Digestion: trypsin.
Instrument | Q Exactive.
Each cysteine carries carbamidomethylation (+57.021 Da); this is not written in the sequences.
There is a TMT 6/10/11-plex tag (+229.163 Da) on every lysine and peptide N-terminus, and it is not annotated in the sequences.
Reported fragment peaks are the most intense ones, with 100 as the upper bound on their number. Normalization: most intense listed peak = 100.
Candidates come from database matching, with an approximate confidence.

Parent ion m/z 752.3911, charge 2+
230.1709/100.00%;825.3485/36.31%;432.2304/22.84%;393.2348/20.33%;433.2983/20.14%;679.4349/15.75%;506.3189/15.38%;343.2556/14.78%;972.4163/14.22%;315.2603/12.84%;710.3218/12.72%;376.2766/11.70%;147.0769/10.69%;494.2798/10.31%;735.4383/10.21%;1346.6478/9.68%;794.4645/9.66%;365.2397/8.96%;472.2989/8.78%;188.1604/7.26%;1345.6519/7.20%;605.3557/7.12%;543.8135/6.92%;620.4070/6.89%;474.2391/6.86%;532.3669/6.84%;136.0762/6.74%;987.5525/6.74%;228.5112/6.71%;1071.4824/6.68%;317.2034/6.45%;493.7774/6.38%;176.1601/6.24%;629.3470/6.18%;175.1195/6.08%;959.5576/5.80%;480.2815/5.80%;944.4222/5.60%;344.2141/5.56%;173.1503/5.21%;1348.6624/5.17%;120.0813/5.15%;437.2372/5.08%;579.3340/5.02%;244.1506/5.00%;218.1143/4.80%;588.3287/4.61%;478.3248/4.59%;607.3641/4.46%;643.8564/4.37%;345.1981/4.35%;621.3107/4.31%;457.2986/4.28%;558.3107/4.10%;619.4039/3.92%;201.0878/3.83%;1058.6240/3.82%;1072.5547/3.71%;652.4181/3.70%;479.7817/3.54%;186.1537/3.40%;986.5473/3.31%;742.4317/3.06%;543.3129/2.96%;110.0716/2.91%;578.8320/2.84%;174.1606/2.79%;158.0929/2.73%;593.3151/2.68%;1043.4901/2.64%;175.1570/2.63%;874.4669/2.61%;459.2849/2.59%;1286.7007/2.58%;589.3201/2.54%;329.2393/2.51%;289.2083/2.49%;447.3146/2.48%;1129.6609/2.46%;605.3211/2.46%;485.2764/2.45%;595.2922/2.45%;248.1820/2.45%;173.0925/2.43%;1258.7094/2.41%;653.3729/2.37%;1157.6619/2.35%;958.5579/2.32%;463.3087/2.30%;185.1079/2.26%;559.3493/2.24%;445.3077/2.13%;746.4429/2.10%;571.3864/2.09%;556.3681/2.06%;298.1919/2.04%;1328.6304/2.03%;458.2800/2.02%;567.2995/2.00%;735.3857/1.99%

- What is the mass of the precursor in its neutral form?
  In daltons, 1502.768, from (m/z − 1.00728) × 2.

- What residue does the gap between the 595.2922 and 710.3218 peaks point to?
  Delta = 115.0296; match: aspartate (D) (residue mass 115.0269).

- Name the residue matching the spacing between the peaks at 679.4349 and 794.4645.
  The spacing comes out at 115.0296. That corresponds to aspartate (D), residue mass 115.0269.

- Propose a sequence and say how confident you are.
  SDYDDFVGK, 0.99

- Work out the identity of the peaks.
  120.0813,imm(F)
136.0762,imm(Y)
230.1709,intact tag
289.2083,a1
317.2034,b1
376.2766,y1
432.2304,b2
433.2983,y2
532.3669,y3
567.2995,a3
595.2922,b3
679.4349,y4
710.3218,b4
794.4645,y5
825.3485,b5
944.4222,a6
972.4163,b6
1043.4901,a7
1071.4824,b7
1072.5547,y7

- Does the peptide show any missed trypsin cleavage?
  The peptide contains none.

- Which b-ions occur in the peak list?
  b1, b2, b3, b4, b5, b6 and b7.

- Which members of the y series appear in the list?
  y1, y2, y3, y4, y5 and y7.

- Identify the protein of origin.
  Glutamate synthase [NADH] (GLT1, Q12680), residues 1484 to 1492.